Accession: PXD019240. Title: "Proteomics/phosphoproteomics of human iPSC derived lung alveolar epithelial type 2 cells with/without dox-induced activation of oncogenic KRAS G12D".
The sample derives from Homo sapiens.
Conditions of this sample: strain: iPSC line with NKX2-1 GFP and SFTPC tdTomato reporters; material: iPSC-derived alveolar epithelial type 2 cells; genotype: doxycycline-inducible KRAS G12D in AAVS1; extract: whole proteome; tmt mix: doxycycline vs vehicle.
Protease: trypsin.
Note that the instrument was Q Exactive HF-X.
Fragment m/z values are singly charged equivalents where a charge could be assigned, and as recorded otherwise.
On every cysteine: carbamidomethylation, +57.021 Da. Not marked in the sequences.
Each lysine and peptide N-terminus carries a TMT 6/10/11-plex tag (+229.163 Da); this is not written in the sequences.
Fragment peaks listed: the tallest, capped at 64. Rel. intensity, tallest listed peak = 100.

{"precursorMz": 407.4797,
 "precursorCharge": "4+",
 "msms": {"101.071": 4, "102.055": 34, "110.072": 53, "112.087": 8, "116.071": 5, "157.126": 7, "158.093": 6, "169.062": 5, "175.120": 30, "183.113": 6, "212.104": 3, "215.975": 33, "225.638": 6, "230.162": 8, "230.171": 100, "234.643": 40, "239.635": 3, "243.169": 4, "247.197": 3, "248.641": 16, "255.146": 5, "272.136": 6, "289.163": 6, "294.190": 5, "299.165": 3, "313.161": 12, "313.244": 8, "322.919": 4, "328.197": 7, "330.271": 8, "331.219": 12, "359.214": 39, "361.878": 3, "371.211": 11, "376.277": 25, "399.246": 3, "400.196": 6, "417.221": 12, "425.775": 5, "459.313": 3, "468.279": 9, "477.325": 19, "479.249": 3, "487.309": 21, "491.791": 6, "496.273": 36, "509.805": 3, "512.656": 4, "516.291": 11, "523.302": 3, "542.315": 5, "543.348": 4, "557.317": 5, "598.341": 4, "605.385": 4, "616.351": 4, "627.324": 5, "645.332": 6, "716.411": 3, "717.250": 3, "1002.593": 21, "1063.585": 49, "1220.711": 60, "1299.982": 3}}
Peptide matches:
1) EHEKEVQNR (0.99)
PTMs: only the fixed ones | Elemental formula: C63[13C]8H117N19[15N]2O22 | Calculated monoisotopic mass: 1625.8891 Da | Precursor mass error: +0.4 ppm | Explained intensity: 56% | Taxon: Homo sapiens | Measured neutral mass: 1625.890 Da | Order not shown by the fragments: none
Annotated peaks: 230.171 is whole tag; 110.072 is H immonium; 359.214 is b1+; 496.273 is b2+; 102.055 is E immonium; 175.120 is y1+; 1002.593 is y6+; 248.641 is b2++; 331.219 is a1+; 417.221 is y3+; 313.161 is b3++; 371.211 is b5+++; 516.291 is y4+; 468.279 is a2+; 112.087 is R-NH3 immonium; 328.197 is b4+++; 645.332 is y5+; 491.791 is b4++; 158.093 is y1-NH3+; 400.196 is y3-NH3+; 272.136 is y2-NH3+; 289.163 is y2+; 627.324 is y5-H2O+; 557.317 is y7-H2O++; 598.341 is internal EKE-H2O; 101.071 is Q immonium; 616.351 is internal EKE; 239.635 is b2-H2O++